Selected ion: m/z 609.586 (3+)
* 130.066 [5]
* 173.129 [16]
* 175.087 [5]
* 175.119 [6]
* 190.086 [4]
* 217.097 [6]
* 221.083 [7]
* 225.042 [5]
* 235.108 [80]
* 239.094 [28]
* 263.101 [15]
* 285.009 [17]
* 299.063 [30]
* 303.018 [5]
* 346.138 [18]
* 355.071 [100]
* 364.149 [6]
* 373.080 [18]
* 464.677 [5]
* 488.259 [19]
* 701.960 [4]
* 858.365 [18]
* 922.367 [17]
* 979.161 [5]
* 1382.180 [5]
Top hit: DFTVSAM(+15.99)HGDM(+15.99)DQGQR [90%]
Mods: oxidation on M7 and oxidation on M11
Theoretical neutral mass: 1825.7359 Da
Intensity explained: 40%
Cleavages seen: 5 of 15
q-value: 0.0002
Species: Verticillium dahliae
Precursor neutral mass: 1825.736 Da
Residues whose order the peaks leave open: D1-F2, V4-H8, G9-D12, Q13-Q15
Fragment matches: 175.119 (y_1) | 488.259 (y_4) | 922.367 (y_8) | 263.101 (b_2) | 364.149 (b_3) | 858.365 (y_8-64) | 346.138 (b_3-18) | 235.108 (a_2)

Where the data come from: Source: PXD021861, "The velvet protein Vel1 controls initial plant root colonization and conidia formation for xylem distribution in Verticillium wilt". The analysed material came from Verticillium dahliae JR2. The study characterises the four velvet proteins of the plant-pathogenic fungus Verticillium dahliae (Vel1, Vel2, Vel3, Vos1) in development, secondary metabolism and tomato infection. For the proteomics part, GFP-tagged velvet proteins were affinity-purified from vegetative mycelium with GFP-Trap beads and compared with free GFP and wild-type controls to find interaction partners. Protease: trypsin. Data acquired on Q Exactive HF. Fragment m/z values are singly charged equivalents where a charge could be assigned, and as recorded otherwise.